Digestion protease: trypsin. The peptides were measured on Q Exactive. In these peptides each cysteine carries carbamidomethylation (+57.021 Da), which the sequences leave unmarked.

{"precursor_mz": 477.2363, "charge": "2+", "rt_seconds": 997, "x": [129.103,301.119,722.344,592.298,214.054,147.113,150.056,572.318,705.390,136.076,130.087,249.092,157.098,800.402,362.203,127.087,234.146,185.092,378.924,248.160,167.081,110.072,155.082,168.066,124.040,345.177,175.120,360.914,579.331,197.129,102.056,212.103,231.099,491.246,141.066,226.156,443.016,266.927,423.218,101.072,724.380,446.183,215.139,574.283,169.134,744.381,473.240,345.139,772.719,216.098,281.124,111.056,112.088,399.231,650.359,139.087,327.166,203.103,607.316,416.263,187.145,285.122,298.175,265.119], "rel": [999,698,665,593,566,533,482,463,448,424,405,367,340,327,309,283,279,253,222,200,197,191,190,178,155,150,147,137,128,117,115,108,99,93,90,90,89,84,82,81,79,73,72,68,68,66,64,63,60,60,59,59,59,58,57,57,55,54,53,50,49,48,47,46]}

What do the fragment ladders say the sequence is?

Precursor: m/z 477.2363; charge: 2+; neutral mass: 952.458 Da.

y series, C-terminal residue first, counted from water plus a proton (19.018):
y1 147.113: +128.095 = K
y2 248.160: +101.047 = T
y3 362.203: +114.043 = N
y4 491.246: +129.043 = E
y5 592.298: +101.052 = T
y6 705.390: +113.092 = L/I
Spacing between the final y ion and MH+: 248.08 = a gap that could be M(+15.99) + T

These steps get as far as <gap 248.08>LTENTK, leaving the gaps open. L is written for L/I.

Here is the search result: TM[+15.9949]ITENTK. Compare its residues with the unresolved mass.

248.08 = TM[+15.9949] (calculated 248.083)
Its calculated mass is 952.454 Da, and the precursor gives 952.458.

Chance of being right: 0.99
What each peak is:
m/z 129.103: y1-H2O
m/z 592.298: y5
m/z 147.113: y1
m/z 705.390: y6
m/z 130.087: y1-NH3
m/z 249.092: b2
m/z 362.203: y3
m/z 185.092: b2-CH4SO
m/z 248.160: y2
m/z 345.177: y3-NH3
m/z 102.056: imm(E)
m/z 491.246: y4
m/z 574.283: y5-H2O
m/z 473.240: y4-H2O
m/z 345.139: internal TEN
m/z 298.175: b3-CH4SO